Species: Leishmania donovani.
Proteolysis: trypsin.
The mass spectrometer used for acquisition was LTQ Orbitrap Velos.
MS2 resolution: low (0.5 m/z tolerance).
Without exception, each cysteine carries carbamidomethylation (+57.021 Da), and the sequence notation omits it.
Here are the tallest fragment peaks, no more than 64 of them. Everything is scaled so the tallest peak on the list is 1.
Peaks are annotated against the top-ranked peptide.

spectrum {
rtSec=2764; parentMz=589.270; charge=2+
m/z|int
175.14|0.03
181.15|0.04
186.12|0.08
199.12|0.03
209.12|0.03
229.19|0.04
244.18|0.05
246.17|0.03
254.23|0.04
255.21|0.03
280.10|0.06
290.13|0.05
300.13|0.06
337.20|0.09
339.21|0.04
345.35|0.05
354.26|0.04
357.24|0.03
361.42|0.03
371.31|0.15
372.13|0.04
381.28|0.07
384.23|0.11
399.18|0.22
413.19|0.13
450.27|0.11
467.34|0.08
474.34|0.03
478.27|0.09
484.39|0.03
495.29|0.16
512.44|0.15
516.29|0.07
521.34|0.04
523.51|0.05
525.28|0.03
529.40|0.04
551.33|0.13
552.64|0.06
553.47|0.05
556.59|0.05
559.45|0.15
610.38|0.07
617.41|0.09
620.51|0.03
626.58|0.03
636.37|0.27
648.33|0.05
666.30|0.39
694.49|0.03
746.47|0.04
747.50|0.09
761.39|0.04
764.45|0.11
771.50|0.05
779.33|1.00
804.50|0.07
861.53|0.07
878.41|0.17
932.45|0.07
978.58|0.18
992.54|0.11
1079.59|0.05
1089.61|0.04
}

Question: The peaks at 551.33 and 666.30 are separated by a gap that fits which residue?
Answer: The observed gap, 114.97, agrees with the residue mass of aspartate (D), 115.03.

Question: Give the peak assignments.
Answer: 175.14 [y1 +R] | 290.13 [y2 +D] | 450.27 [y3 +C] | 551.33 [y4 +T] | 666.30 [y5 +D] | 779.33 [y6 +L] | 878.41 [y7 +V] | 992.54 [y8 +N] | 186.12 [b2 +AN] | 300.13 [b3 +N] | 399.18 [b4 +V] | 512.44 [b5 +L] | 648.33 [y5-H2O] | 761.39 [y6-H2O] | 381.28 [b4-H2O] | 495.29 [b5-NH3] | 610.38 [b6-NH3] | 371.31 [a4]

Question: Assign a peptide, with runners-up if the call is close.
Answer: ANNVLDTCDR (almost certain)